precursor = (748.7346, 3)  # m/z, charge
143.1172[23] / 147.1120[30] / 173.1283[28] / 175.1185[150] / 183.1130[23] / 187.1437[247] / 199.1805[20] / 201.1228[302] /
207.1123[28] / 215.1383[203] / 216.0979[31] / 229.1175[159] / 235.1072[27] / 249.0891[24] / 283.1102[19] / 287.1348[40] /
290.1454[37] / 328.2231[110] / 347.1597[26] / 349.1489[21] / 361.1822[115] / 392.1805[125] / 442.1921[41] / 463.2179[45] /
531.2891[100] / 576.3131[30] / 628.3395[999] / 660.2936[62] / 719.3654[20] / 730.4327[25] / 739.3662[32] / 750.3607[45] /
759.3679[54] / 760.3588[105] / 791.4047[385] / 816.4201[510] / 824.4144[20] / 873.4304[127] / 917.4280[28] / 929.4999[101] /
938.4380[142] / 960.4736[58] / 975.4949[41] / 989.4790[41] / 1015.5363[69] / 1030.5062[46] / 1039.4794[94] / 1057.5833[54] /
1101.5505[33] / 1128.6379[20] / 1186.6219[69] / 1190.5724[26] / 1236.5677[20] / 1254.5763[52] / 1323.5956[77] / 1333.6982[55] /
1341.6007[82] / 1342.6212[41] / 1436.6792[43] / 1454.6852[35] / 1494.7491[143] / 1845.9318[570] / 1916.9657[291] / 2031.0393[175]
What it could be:
1. TLLAPTNEAFEKIPSETLNR: near certain
Mods: none | Chemical formula: C99H162N26O33 | Matched intensity: 38% | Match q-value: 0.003 | Protein match: Transforming growth factor-beta-induced protein ig-h3 (TGFBI, Q15582) | Precursor neutral mass: 2243.182 Da | Termini: one end was not made by the enzyme
Peaks accounted for: y1 175.1185, a2 187.1437, b2 215.1383, b3 328.2231, internal-PTNE 442.1921, internal-PTNEAF 660.2936, y6 719.3654, y7 816.4201, y14 2+ 824.4144, y8 929.4999, y18 2+ 1015.5363, y9 1057.5833, y10 1186.6219, y11 1333.6982, y16 1845.9318, y17 1916.9657

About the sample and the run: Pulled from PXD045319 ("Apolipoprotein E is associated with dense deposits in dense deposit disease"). Species: Homo sapiens. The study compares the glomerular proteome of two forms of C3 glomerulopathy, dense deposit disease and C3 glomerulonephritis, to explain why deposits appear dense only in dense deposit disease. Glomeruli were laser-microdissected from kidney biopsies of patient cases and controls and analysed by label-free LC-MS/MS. Experimental condition: material: laser-microdissected glomeruli (FFPE kidney biopsy); clinical group: dense deposit disease. Enzyme: trypsin.